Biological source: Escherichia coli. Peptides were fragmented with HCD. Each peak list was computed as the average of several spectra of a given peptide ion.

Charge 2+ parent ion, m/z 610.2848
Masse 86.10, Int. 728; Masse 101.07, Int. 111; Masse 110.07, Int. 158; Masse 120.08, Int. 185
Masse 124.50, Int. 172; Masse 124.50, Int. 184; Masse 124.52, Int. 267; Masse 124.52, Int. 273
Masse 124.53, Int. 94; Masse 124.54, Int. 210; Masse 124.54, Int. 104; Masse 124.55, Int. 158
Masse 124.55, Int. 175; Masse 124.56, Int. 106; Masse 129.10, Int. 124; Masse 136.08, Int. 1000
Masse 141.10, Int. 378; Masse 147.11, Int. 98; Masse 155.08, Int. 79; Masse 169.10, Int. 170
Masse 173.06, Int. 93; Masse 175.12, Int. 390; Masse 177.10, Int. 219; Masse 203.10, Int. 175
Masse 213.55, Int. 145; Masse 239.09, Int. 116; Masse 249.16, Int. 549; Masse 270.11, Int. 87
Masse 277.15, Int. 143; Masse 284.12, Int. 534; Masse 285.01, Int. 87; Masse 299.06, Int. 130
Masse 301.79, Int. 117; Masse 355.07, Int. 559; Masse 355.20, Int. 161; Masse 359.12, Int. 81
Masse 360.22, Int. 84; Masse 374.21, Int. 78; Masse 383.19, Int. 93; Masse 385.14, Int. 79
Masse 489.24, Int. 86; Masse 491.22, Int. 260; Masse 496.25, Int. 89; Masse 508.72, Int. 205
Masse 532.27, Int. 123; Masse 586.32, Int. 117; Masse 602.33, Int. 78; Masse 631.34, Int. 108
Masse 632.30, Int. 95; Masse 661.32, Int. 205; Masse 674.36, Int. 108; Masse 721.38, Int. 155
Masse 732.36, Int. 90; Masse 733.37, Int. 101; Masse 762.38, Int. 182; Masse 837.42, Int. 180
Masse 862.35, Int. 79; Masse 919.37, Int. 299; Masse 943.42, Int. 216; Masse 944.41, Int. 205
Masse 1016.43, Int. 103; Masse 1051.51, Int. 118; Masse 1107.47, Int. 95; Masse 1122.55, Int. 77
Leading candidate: GDADVMVAGGAEK
Match probability: 90%
Alternative assignments: none
Modified residues: none | Calculated monoisotopic mass: 1218.5551 Da | From protein: 3-oxoacyl-[acyl-carrier-protein] synthase 2 (fabF, P0AAI5) | Protein's organism: Escherichia coli | Residues the ladder does not order: G1-D2, A3-D4, A8-A11
Matched peaks: y_1-H2O+ = 129.10; y_1+ = 147.11; b_2+ = 173.06; b_4+ = 359.12; y_6+ = 532.27; y_7+ = 631.34; y_8+ = 762.38; b_11+ = 944.41